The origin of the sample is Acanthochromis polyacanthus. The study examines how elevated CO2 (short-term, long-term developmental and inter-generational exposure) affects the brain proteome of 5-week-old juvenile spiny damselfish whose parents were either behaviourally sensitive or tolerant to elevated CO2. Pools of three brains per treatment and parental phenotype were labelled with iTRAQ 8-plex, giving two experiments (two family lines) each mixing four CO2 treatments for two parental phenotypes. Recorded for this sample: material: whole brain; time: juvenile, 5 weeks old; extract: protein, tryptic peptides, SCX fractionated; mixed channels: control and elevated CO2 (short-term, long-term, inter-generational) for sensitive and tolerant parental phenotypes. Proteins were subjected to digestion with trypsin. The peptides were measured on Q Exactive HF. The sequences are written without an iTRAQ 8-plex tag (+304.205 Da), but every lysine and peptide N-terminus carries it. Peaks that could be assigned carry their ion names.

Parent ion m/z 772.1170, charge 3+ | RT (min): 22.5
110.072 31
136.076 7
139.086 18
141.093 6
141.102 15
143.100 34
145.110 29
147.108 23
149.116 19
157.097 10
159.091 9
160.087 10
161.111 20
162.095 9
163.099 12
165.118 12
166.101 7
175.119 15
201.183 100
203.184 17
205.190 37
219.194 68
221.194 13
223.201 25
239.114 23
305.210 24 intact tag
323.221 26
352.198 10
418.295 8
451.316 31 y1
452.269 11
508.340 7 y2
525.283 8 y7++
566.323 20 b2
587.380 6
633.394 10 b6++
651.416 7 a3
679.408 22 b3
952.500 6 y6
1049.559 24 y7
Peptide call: FNLPGKPPESMGK
Match confidence: 99%
Mods: only the fixed ones
Formula: C84[13C]21H172N25[15N]3O27S
Calculated monoisotopic mass: 2313.3283 Da
Precursor error: +0.4 ppm
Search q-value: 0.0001
Neutral mass: 2313.329 Da